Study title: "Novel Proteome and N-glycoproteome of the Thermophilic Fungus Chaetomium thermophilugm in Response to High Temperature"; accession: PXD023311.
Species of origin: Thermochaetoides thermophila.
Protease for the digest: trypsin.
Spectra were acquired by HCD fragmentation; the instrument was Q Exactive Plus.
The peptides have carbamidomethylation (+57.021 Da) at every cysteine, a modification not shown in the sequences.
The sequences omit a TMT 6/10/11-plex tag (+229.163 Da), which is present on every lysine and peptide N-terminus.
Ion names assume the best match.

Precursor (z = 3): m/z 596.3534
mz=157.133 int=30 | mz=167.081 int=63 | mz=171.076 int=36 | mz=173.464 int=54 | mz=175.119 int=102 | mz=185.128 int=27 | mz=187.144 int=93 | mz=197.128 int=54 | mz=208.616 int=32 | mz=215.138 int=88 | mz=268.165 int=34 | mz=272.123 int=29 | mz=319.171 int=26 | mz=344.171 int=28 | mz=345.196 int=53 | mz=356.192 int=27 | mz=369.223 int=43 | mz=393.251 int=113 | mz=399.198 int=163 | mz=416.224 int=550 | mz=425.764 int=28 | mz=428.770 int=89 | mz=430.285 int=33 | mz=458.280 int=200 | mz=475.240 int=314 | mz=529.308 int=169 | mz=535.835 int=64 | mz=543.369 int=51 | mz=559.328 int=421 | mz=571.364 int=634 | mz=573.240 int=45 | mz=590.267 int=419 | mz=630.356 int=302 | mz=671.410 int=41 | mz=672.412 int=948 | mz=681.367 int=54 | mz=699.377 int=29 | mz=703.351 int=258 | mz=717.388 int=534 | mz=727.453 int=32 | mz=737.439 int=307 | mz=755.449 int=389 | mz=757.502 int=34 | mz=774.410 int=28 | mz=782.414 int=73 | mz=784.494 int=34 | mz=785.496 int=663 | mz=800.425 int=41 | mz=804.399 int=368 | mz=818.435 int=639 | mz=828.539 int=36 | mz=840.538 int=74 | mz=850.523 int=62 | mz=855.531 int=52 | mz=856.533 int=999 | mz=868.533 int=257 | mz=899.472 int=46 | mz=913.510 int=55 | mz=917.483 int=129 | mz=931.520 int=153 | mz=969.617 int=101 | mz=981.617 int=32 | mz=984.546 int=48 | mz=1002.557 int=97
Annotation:
m/z 175.119: y1 +R
m/z 319.171: y3 +GS
m/z 416.224: y4 +P
m/z 208.616: y4++
m/z 529.308: y5 +L
m/z 630.356: y6 +T
m/z 717.388: y7 +S
m/z 818.435: y8 +T
m/z 931.520: y9 +L
m/z 1002.557: y10 +A
m/z 559.328: b3 +LTD
m/z 672.412: b4 +L
m/z 785.496: b5 +L
m/z 856.533: b6 +A
m/z 969.617: b7 +L
m/z 399.198: y4-NH3
m/z 699.377: y7-H2O
m/z 800.425: y8-H2O
m/z 913.510: y9-H2O
m/z 984.546: y10-H2O
m/z 757.502: a5
m/z 828.539: a6
m/z 157.133: int LA-CO
m/z 185.128: int LA
m/z 187.144: int LT-CO
m/z 197.128: int LT-H2O
m/z 215.138: int LT
m/z 268.165: int LPG
Candidate sequences:
  LTDLLALTSTLPGSR [98%]
PTMs: only the fixed ones
Calculated monoisotopic mass: 1786.0403 Da
Mass error: -1.1 ppm
Share of listed intensity explained: 59%
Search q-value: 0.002
Protein match: 3-keto-steroid reductase (CTHT_0040790, G0SA28)
Species: Chaetomium thermophilum
Neutral mass: 1786.038 Da
Residues whose order the peaks leave open: L1-D3, G13-S14